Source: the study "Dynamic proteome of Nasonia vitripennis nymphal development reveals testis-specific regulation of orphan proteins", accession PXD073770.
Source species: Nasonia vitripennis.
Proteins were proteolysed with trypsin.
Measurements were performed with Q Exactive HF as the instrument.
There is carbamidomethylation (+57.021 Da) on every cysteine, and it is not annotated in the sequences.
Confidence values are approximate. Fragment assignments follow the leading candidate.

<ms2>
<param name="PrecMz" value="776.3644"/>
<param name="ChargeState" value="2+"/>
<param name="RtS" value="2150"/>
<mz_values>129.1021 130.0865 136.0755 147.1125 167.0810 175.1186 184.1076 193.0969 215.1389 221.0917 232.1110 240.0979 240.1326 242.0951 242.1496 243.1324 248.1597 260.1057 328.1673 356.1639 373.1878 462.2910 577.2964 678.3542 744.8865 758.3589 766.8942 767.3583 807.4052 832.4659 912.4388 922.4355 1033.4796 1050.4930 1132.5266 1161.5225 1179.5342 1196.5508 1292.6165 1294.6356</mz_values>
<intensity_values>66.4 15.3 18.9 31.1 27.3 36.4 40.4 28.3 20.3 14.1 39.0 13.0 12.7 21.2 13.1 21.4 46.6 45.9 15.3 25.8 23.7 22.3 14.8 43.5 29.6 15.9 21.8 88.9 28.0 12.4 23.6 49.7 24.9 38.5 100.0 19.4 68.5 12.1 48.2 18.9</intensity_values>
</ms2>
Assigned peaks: 147.11 y1 +K; 248.16 y2 +T; 462.29 y4 +TI; 807.41 y7 +ESE; 922.44 y8 +D; 1050.49 y9 +Q; 1179.53 y10 +E; 1292.62 y11 +I; 260.11 b2 +QM; 373.19 b3 +I; 129.10 y1-H2O; 130.09 y1-NH3; 1161.52 y10-H2O; 242.10 b2-H2O; 356.16 b3-NH3; 232.11 a2; 767.36 precursor-H2O^2; 215.14 int. TI; 243.13 int. IE
Peptide: QMIEQDESETITK - 0.99
Modified residues: none
Theoretical neutral mass: 1550.7134 Da
Backbone bonds with an ion: 8 of 12
Neutral mass: 1550.714 Da